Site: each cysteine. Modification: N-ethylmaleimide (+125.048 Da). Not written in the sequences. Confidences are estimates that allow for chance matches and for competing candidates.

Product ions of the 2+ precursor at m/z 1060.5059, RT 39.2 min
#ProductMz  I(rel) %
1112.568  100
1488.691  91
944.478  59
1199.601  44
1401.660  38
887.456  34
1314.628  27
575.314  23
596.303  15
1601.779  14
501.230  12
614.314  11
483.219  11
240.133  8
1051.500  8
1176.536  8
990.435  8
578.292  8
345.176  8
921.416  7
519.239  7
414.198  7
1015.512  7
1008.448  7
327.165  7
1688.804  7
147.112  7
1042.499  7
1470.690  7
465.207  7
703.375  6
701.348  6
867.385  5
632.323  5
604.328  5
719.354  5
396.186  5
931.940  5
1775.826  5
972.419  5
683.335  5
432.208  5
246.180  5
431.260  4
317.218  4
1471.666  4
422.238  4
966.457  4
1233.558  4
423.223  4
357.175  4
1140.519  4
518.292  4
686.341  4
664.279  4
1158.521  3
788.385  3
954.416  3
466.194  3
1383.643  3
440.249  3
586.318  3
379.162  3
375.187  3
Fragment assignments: y1+ (147.112), b3-H2O+ (240.133), y2+ (246.180), y3+ (317.218), b4-H2O+ (327.165), b4+ (345.176), internal SLSS (375.187), b5-H2O+ (414.198), y4+ (431.260), b5+ (432.208), b6-H2O+ (501.230), y5+ (518.292), b6+ (519.239), y6+ (575.314), a7+ (604.328), b7-H2O+ (614.314), b7+ (632.323), y7-NH3+ (686.341), y7+ (703.375), b8+ (719.354), b9-H2O+ (788.385), y9+ (887.456), b10+ (921.416), y20++ (931.940), y10+ (944.478), b11-H2O+ (990.435), b11+ (1008.448), y11+ (1015.512), precursor-H2O++ (1051.500), y12+ (1112.568), b13-H2O+ (1158.521), b13+ (1176.536), y13+ (1199.601), b14+ (1233.558), y14+ (1314.628), y15-H2O+ (1383.643), y15+ (1401.660), y16-H2O+ (1470.690), y16-NH3+ (1471.666), y16+ (1488.691), y17+ (1601.779), y18+ (1688.804), y19+ (1775.826)
Plausible peptides:
* GSLSSSISSDSPAGPSQGSNAVK, 99%
Monoisotopic mass: 2119.0029 Da
Intensity explained: 85%
Source protein: BY PROTMAP: gi|472587693|gb|EMS25189.1| DNA polymerase phi subunit [Rhodosporidium toruloides NP11] gi|647398750|emb|CDR42965.1| RHTO0S07e05952g1_1 [Rhodosporidium toruloides] (FGENESH: predicted gene_7.177, A0A0K3CL55)
Location: 262-284
Protein's organism: Rhodotorula toruloides
Neutral mass: 2118.997 Da
Residues the ladder does not order: G1-L3, P15-S16

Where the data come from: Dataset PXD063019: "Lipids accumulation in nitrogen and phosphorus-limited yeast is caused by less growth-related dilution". The study covers Yarrowia lipolytica and Rhodotorula toruloides. Sample conditions: strain: IFO0880; material: cells; method: label-free data-dependent acquisition, Orbitrap Fusion Lumos. Enzyme used for proteolysis: trypsin. MS/MS fragmentation: HCD.